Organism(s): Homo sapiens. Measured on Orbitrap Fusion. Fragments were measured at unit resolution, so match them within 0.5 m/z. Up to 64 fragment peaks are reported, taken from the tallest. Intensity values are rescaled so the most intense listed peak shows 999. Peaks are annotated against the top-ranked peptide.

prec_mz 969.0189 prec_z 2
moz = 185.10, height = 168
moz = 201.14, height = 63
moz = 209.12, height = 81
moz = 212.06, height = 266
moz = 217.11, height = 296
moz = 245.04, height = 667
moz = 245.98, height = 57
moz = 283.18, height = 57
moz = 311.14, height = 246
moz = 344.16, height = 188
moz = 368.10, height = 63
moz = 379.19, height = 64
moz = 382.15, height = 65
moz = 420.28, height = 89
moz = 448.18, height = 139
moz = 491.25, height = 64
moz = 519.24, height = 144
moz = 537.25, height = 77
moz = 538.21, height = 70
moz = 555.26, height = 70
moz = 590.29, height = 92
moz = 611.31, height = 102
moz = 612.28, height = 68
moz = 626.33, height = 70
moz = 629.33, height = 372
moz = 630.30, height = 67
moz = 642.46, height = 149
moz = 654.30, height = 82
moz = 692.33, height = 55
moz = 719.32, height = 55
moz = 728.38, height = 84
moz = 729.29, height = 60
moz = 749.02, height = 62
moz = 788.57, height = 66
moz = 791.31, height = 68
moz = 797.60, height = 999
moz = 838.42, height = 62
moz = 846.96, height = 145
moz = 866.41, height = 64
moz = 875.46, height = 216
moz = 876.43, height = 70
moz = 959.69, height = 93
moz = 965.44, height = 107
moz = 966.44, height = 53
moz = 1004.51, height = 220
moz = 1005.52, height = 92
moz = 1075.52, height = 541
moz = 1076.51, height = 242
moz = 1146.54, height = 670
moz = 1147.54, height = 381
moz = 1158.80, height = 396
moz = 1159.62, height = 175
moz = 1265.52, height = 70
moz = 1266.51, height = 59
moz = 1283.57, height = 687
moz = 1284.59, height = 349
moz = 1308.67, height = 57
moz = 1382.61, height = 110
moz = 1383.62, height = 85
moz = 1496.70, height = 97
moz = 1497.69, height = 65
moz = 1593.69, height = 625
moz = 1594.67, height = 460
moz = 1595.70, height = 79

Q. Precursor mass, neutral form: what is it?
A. The neutral mass is 1936.023 Da, from (m/z − 1.00728) × 2.

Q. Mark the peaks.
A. 185.10 (y1 +R[Label:13C(6)15N(4)]), 629.33 (y5), 728.38 (y6 +V), 875.46 (y7 +F), 1004.51 (y8 +E), 1075.52 (y9 +A), 1146.54 (y10 +A), 1283.57 (y11 +H), 642.46 (y11(2+)), 1382.61 (y12 +V), 692.33 (y12(2+)), 1496.70 (y13 +N), 749.02 (y13(2+)), 1593.69 (y14 +P), 797.60 (y14(2+)), 846.96 (y15(2+) +V), 245.04 (b2 +PF), 344.16 (b3 +V), 555.26 (b5 +PN), 654.30 (b6 +V), 791.31 (b7 +H), 1308.67 (b12), 611.31 (y5-H2O), 1265.52 (y11-H2O), 537.25 (b5-H2O), 217.11 (a2), 626.33 (a6), 630.30 (y5 13C), 876.43 (y7 13C), 1005.52 (y8 13C), 1076.51 (y9 13C), 1147.54 (y10 13C), 1284.59 (y11 13C), 1383.62 (y12 13C), 1497.69 (y13 13C), 1594.67 (y14 13C)

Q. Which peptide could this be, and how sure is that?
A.
  PFVPNVHAAEFVPSFLR[Label:13C(6)15N(4)], probability 99%